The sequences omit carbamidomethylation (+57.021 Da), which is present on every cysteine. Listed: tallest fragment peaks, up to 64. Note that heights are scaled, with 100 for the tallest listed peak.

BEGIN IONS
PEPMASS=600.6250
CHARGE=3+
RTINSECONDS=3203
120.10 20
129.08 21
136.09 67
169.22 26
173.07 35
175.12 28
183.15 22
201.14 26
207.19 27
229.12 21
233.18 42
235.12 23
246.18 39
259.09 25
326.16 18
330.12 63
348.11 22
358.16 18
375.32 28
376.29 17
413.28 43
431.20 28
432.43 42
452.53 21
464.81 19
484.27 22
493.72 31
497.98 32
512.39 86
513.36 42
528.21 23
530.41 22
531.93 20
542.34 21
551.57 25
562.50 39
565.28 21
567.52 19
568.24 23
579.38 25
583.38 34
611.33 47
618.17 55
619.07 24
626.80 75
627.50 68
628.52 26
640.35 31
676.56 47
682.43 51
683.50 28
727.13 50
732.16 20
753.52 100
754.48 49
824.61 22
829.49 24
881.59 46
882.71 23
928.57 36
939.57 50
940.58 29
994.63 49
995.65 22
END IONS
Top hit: EAM[+15.9949]TVEELQAAVHEAR, 99%
Modified residues: oxidation on M3 | Chemical formula: C74H122N22O28S | Precursor error: +0.7 ppm | Explained intensity: 46% | Backbone bonds with an ion: 14 of 15 | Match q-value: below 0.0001 | Protein's organism: Toxoplasma gondii | Neutral mass: 1798.853 Da | Order taken from the database: E1-A2
Peak assignments:
m/z 173.07: a2
m/z 175.12: y1
m/z 183.15: b2-H2O
m/z 201.14: b2
m/z 229.12: y2-NH3
m/z 246.18: y2
m/z 348.11: b3
m/z 358.16: y3-NH3
m/z 375.32: y3
m/z 431.20: b4-H2O
m/z 497.98: y9++
m/z 512.39: y4
m/z 562.50: y10++
m/z 611.33: y5
m/z 626.80: y11++
m/z 676.56: y12++
m/z 682.43: y6
m/z 683.50: y6 isotope
m/z 727.13: y13++
m/z 753.52: y7
m/z 754.48: y7 isotope
m/z 881.59: y8
m/z 882.71: y8 isotope
m/z 994.63: y9
m/z 995.65: y9 isotope

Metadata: The sample derives from Toxoplasma gondii. The digest was prepared with trypsin. The mass spectrometer used for acquisition was Orbitrap Eclipse. Expect fragment mass errors of up to 0.5 m/z.